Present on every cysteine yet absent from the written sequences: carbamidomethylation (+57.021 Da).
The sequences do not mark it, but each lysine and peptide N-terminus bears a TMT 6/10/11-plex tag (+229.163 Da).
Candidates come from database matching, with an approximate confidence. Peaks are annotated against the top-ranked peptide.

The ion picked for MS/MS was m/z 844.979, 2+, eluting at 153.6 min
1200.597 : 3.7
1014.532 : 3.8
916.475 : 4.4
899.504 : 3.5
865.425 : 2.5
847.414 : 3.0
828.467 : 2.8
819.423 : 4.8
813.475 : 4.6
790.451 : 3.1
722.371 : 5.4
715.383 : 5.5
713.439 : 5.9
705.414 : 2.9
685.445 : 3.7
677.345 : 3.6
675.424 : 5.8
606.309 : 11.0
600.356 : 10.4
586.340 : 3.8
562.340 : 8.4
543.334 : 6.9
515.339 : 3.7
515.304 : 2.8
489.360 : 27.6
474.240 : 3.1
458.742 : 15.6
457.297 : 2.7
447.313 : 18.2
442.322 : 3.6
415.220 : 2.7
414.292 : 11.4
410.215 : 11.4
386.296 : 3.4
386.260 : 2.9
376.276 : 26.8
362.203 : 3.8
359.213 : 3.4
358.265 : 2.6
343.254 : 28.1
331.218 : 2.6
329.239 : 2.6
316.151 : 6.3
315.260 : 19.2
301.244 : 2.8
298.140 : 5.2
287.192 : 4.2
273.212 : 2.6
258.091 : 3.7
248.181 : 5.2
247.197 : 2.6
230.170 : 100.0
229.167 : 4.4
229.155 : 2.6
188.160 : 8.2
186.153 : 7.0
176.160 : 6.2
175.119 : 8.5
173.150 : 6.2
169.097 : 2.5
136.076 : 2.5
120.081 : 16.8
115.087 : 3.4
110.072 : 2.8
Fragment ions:
  230.170 cleaved tag
  315.260 a1
  343.254 b1
  358.265 y1-H2O
  376.276 y1
  386.296 a2
  414.292 b2
  489.360 y2
  515.339 a3
  543.334 b3
  600.356 b4
  675.424 y4
  685.445 a5
  713.439 b5
  790.451 y5
  899.504 b7
  1014.532 b8
  1200.597 b10
Rank 1: LAEGLADDADIK
How sure: near certain
Molecular formula: C68[13C]8H127N15[15N]2O25
Backbone bonds with an ion: 9 of 11
Stretches of unproven order: A6-D7, A9-D10

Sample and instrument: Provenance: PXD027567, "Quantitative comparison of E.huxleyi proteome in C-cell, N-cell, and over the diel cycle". Organism of origin: Emiliania huxleyi. The protein sample was treated with trypsin for digestion. Acquired on Q Exactive HF with HCD.